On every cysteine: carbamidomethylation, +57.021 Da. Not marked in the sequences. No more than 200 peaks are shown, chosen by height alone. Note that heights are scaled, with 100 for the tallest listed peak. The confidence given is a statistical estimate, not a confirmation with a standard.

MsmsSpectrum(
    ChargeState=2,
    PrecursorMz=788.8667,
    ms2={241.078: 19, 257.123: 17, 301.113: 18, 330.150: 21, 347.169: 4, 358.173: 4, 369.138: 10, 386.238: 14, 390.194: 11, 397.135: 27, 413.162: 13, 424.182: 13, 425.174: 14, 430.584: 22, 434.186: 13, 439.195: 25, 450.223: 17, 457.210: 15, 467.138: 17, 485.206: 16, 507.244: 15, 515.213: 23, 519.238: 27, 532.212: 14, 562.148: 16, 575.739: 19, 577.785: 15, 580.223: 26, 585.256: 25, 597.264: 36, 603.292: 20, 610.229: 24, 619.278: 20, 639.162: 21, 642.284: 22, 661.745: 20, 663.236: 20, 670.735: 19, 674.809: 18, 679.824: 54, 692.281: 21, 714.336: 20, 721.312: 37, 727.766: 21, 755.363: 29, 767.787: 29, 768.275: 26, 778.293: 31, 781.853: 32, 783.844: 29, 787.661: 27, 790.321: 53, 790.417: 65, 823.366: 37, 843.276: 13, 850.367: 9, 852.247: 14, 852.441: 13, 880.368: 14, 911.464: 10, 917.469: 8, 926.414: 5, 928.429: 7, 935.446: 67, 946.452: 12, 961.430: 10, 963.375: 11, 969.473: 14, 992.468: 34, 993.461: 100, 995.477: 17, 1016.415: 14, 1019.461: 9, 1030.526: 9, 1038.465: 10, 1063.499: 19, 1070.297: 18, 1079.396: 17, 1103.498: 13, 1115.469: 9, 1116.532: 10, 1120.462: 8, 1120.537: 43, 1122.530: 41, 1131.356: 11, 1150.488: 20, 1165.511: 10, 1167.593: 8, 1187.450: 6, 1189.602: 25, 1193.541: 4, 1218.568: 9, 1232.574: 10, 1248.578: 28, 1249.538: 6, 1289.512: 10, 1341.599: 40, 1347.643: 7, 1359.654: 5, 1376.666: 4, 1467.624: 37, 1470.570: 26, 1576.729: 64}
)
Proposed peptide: AEQQGAGLTMAEGGEK (99%)
Mods: none
Chemical formula: C63H105N19O26S
Precursor error: -0.7 ppm
Organism: Mus musculus
Ion assignments: {"390.194": "y4", "519.238": "y5", "721.312": "y7", "935.446": "y9", "992.468": "y10", "1063.499": "y11", "1120.537": "y12", "1248.578": "y13", "1376.666": "y14", "457.210": "b4", "585.256": "b6", "642.284": "b7", "755.363": "b8", "1103.498": "y12-NH3", "679.824": "y14-H2O++", "439.195": "b4-H2O", "257.123": "int(QGA)"}

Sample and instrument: The sample was prepared from Mus musculus. Recorded for this sample: material: sperm from caudal epididymis; time: 8 weeks old; multiplexed genotypes: Tmem232 knockout and wild type. Enzyme: trypsin. Which instrument? timsTOF Pro. Charge deconvolution was applied to those fragments whose charge was readable.